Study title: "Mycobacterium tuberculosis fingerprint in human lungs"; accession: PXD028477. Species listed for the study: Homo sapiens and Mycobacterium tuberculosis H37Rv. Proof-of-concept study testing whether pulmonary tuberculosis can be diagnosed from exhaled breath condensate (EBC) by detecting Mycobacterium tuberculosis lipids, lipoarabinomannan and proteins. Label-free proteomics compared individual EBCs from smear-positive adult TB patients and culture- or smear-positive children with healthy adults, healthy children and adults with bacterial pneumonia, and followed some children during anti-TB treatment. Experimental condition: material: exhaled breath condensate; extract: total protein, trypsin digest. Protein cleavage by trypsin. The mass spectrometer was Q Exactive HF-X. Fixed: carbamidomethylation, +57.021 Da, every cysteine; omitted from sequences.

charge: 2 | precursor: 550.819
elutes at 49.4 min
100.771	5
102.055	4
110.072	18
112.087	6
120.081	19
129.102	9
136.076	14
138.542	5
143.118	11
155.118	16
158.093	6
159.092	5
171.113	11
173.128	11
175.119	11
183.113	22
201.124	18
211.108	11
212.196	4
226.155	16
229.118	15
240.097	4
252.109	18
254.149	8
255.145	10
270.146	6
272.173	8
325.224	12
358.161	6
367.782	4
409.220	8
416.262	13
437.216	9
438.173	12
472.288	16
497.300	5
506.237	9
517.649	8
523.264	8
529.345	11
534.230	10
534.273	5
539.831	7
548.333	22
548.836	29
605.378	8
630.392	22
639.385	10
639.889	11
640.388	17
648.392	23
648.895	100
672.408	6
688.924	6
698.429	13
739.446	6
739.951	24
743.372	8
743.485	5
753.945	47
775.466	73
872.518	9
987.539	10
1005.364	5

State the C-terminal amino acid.
Arginine, symbol R.

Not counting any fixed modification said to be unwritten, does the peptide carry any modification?
No, nothing to report.

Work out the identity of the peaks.
ion	m/z
y_1	175.119
y_4	416.262
y_5	529.345
y_6	630.392
y_8	872.518
y_9	987.539
b_2	229.118
b_3	358.161
y_1-NH3	158.093
b_2-H2O	211.108
a_2	201.124
imm(E)	102.055
imm(R-NH3)	112.087

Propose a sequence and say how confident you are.
LDELTLGLAR
P(correct): 99%

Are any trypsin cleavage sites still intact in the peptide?
Missed cleavages: none.